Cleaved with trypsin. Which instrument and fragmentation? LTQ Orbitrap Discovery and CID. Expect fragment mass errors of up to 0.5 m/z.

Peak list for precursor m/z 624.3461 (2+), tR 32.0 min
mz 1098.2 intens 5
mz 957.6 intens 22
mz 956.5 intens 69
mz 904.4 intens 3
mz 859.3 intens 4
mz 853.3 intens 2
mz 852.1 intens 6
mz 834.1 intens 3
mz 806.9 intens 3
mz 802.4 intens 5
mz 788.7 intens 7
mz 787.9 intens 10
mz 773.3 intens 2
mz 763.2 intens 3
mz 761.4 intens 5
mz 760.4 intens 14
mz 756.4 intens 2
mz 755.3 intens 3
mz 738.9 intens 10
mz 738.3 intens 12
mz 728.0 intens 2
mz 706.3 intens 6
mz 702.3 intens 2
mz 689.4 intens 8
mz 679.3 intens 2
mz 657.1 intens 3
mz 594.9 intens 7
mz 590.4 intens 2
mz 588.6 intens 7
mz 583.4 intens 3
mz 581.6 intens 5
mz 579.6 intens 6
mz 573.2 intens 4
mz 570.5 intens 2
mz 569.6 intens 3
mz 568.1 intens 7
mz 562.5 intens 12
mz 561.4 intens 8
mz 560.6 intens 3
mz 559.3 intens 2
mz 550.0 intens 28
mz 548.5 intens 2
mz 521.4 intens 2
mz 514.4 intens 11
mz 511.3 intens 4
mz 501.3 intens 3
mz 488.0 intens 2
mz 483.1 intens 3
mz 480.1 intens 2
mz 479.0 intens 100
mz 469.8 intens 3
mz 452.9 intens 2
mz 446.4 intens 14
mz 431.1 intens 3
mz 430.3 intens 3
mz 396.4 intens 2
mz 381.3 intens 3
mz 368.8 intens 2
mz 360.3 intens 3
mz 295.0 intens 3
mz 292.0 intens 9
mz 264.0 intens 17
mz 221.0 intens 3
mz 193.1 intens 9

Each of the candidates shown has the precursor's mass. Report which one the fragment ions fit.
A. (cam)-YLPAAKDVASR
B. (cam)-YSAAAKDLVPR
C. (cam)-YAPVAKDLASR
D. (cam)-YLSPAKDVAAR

It is C, (cam)-YAPVAKDLASR.

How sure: very likely
Identified fragments: 479.0 y9(2+), 956.5 y9, 957.6 y9 M+1, 264.0 a2, 446.4 y4, 760.4 y7, 514.4 y10(2+), 193.1 a1, 292.0 b2, 561.4 y5, 689.4 y6, 761.4 y7 M+1, 802.4 b7, 430.3 y8(2+), 221.0 b1, 559.3 b5